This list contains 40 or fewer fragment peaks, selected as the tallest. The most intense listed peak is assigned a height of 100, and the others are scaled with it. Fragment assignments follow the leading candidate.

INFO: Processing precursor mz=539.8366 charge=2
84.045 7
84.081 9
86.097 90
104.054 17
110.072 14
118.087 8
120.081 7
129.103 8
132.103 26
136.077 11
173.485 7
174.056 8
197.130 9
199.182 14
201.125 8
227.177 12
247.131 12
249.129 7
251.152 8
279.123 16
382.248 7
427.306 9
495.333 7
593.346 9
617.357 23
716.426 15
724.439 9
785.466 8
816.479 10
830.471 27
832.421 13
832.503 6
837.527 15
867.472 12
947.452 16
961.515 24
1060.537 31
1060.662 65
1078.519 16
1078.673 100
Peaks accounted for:
| m/z | ion |
|---|---|
| 132.103 | y1 +L |
| 382.248 | y3 +HL |
| 495.333 | y4 +I |
| 724.439 | y6 +TQ |
| 837.527 | y7 +L |
| 227.177 | y2-18 |
| 816.479 | b7-18 |
| 1078.673 | p |
| 84.045 | imm(Q-17) |
| 86.097 | imm(L/I) |
| 110.072 | imm(H) |
Sequence: QLLTQIHLL
How sure: confident
Modifications: none; Formula: C50H87N13O13; Mass error: +3.7 ppm; Backbone bonds with an ion: 5 of 8

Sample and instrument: Organism(s): Homo sapiens. Measurement was carried out with no protease digestion. Instrument | Orbitrap Fusion.